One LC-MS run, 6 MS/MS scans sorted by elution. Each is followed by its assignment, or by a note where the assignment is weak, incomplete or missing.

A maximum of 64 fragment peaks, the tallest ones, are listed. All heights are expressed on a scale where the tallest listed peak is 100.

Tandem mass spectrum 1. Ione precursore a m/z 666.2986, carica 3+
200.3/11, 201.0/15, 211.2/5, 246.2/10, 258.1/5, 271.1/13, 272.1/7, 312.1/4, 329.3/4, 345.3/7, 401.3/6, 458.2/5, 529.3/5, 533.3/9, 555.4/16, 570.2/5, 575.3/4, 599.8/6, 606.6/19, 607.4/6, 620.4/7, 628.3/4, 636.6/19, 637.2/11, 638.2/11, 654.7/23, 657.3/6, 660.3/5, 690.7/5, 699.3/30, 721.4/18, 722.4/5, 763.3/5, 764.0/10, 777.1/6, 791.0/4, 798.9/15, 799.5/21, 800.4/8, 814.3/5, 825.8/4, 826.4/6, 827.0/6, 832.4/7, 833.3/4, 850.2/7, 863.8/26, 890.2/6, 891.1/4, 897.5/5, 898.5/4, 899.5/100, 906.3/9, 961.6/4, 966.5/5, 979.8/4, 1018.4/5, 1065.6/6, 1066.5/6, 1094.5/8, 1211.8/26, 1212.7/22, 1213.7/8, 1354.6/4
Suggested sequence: SVAEKETSADEETSQEEK
Assignment confidence: 90%
Precursor error: -0.8 ppm | Backbone bonds with an ion: 6 of 17 | Cleavage: one end was not made by the enzyme | Residues whose order the peaks leave open: S1-V2, A3-A9, Q15-K18
Peak labels: y(4) at 533.3, y(5) at 620.4, y(6) at 721.4, y(6) 13C at 722.4, y(16)^2 at 906.3, b(10) at 1018.4, y(9) at 1094.5

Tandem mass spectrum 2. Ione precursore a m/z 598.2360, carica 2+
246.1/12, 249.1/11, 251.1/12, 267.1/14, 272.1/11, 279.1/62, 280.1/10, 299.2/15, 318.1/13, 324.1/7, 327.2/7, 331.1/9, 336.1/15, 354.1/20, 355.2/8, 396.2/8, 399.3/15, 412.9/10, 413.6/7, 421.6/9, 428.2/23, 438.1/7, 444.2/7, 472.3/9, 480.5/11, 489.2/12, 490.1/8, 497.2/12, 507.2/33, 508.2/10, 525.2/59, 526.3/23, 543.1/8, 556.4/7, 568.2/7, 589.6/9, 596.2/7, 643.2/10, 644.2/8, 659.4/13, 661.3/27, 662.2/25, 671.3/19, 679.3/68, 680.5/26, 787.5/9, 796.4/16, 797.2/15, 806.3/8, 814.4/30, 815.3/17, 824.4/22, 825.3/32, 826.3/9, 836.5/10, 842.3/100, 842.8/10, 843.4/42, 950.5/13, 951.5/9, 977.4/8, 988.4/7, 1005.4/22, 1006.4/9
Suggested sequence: EHGNSPGYYDG
Assignment confidence: 99%
Precursor error: -0.3 ppm | Backbone bonds with an ion: 7 of 10 | Cleavage: one end was not made by the enzyme | Residues whose order the peaks leave open: E1-H2, P6-G7, D10-G11
Peak labels: b(2)-18 at 249.1, b(2) at 267.1, b(3) at 324.1, y(3)-18 at 336.1, y(3) at 354.1, b(4) at 438.1, a(5) at 497.2, b(5)-18 at 507.2, b(5)-18 13C at 508.2, b(5) at 525.2, b(5) 13C at 526.3, b(7)-18 at 661.3, y(6) at 671.3, b(7) at 679.3, b(7) 13C at 680.5, b(8)-18 at 824.4, b(8)-17 at 825.3, b(8)-17 13C at 826.3, b(8) at 842.3, a(9) at 977.4, b(9)-17 at 988.4, b(9) at 1005.4, b(9) 13C at 1006.4

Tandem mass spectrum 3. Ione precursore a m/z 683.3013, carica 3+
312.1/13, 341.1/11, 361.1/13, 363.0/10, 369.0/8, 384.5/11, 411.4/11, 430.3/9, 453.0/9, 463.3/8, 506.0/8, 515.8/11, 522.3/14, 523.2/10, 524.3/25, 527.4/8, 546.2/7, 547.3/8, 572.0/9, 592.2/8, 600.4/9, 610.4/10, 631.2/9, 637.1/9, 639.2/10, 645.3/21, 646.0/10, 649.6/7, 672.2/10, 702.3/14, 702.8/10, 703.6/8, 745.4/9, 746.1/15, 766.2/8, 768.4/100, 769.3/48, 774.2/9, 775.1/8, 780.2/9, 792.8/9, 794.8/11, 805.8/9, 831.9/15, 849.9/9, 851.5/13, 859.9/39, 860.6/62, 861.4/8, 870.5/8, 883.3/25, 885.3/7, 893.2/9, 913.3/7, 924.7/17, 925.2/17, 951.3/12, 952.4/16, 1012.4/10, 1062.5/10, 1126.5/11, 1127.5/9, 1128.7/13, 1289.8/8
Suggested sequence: EAEGN(+0.98)GSIYDKDPFFSDR
Assignment confidence: 85%
Precursor error: +0.7 ppm | Backbone bonds with an ion: 10 of 17 | Residues whose order the peaks leave open: E1-A2, G4-N5, D10-K11, P13-F14, F15-R18
Peak labels: b(3)-18 at 312.1, b(4)-18 at 369.0, y(4) at 524.3, y(10)^2 at 645.3, y(11)^2 at 702.3, y(12)^2 at 745.4, y(6) at 768.4, y(6) 13C at 769.3, y(13)^2 at 774.2, y(15)^2 at 859.9, y(7) at 883.3, y(16)^2 at 924.7, y(9) at 1126.5, y(9) 13C at 1127.5, y(10) at 1289.8

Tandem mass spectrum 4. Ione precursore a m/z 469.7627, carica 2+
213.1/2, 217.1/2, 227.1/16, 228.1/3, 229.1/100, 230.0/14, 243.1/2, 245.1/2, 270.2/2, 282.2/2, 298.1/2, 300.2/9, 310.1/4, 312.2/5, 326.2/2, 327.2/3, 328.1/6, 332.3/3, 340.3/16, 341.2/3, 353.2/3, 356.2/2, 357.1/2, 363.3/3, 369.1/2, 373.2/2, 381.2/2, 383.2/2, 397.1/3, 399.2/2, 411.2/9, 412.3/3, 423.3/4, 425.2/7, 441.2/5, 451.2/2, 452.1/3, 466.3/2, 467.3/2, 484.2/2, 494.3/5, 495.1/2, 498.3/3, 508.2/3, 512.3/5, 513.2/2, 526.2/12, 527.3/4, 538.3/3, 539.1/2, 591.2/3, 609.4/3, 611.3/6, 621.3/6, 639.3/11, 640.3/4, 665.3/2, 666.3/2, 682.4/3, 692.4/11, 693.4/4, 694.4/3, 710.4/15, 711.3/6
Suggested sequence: TPTPEIAPL
Assignment confidence: 98%
Precursor error: -1.3 ppm | Backbone bonds with an ion: 2 of 8 | Cleavage: one end was not made by the enzyme | Residues whose order the peaks leave open: T1-E5, I6-A7, P8-L9
Peak labels: y(2) at 229.1, b(3) or y(3) at 300.2, b(5)-18 at 508.2, b(5) at 526.2, b(5) 13C at 527.3, y(6) or b(6) at 639.3, b(7)-18 at 692.4, b(7)-18 13C at 693.4, b(7) at 710.4, b(7) 13C at 711.3

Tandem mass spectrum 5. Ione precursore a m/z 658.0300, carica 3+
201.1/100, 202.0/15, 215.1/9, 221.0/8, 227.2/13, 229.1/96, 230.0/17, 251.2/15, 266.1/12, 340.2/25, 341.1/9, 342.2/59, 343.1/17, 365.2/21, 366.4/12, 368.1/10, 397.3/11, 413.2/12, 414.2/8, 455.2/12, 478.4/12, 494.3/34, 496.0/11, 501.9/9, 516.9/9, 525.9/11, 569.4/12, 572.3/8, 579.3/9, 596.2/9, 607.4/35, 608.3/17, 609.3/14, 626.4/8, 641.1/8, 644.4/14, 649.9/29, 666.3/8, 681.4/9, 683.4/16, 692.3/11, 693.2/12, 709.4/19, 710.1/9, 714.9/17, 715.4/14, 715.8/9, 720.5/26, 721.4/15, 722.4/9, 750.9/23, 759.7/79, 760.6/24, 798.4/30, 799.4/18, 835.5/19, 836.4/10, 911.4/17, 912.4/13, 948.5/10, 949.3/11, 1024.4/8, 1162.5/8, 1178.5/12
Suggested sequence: DIILPPAVEIIDNTQHIA
Assignment confidence: 99%
Precursor error: +0.2 ppm | Backbone bonds with an ion: 9 of 17 | Cleavage: one end was not made by the enzyme | Residues whose order the peaks leave open: D1-I2, P5-A7, V8-E9, T14-Q15, H16-A18
Peak labels: a(2) at 201.1, b(2) at 229.1, y(3) at 340.2, b(3) or y(6)^2 at 342.2, y(5) at 569.4, y(11)^2 at 626.4, y(6)-17 at 666.3, y(6) at 683.4, b(7) at 720.5, b(7) 13C at 721.4, y(14)^2 at 759.7, y(7) at 798.4, y(7) 13C at 799.4, y(8) at 911.4, b(9) at 948.5

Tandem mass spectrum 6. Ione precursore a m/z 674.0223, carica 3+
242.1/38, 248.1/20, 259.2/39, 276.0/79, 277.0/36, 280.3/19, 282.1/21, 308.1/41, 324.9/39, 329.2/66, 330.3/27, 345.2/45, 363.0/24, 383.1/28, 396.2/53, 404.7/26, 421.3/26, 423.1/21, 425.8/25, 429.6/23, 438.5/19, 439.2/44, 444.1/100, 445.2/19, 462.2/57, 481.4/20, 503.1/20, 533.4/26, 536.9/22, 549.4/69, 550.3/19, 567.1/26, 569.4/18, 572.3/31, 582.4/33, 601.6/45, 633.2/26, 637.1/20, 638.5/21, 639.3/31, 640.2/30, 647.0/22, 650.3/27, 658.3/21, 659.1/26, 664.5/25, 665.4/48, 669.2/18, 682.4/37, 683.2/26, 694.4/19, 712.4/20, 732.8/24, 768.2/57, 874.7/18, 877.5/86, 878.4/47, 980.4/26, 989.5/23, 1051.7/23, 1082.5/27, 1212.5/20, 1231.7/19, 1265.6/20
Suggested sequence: FQSVPVQAGQTPPLLQYF
Assignment confidence: 70%
Peak labels: a(2) at 248.1, b(2) at 276.0, y(2) at 329.2, b(3)-18 at 345.2, b(3) at 363.0, y(3)-18 at 439.2, b(4)-18 at 444.1, b(4) at 462.2, b(11)^2 at 572.3, b(6) at 658.3, y(5)-18 at 665.4, b(13)^2 at 669.2, y(7) at 877.5, y(7) 13C at 878.4

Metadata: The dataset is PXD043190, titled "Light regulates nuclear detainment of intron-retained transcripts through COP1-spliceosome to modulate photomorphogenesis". Material from Arabidopsis thaliana was analysed. The sample: genotype: DCS6 overexpression (YFP tag); treatment: immunoprecipitation bait DCS6 (YFP tag). Proteins were cut into peptides with trypsin. Measured on Orbitrap Fusion (HCD). Fragments were measured at unit resolution, so match them within 0.5 m/z.